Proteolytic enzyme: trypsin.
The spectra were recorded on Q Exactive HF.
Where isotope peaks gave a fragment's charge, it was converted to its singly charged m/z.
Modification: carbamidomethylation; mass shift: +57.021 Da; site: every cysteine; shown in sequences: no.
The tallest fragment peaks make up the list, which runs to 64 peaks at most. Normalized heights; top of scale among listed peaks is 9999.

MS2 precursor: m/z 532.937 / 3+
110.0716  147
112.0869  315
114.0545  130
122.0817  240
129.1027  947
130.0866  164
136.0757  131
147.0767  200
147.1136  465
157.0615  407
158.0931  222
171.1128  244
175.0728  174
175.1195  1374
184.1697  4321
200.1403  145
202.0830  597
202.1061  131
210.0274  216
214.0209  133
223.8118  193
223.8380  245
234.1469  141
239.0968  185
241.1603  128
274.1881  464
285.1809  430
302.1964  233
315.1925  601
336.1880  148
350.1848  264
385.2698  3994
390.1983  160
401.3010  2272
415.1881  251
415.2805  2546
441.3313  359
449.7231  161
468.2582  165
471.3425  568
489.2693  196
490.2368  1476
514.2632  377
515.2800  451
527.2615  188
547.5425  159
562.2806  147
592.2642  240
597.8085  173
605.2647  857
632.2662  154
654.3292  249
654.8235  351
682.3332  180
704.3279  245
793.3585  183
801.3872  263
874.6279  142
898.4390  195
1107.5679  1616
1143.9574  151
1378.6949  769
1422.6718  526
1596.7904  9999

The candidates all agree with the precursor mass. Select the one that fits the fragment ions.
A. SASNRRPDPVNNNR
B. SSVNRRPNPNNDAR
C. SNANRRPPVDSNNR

Option C: SNANRRPPVDSNNR. Per candidate, the matched b and y ions number 5 for A, 4 for B and 14 for C.

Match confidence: 0.99
What each peak is: 112.0869 = imm R-NH3, 158.0931 = y1-NH3+, 175.1195 = y1+, 202.0830 = b2+, 202.1061 = y3++, 350.1848 = b6++, 390.1983 = b7-NH3++, 449.7231 = y8++, 490.2368 = y4+, 527.2615 = p-NH3+++, 597.8085 = b11++, 605.2647 = y5+, 654.3292 = y11-NH3++, 654.8235 = b12++, 682.3332 = b6-NH3+, 704.3279 = y6+, 801.3872 = y7+, 898.4390 = y8+, 1107.5679 = b10+, 1378.6949 = y12-NH3+, 1422.6718 = b13+, 1596.7904 = p+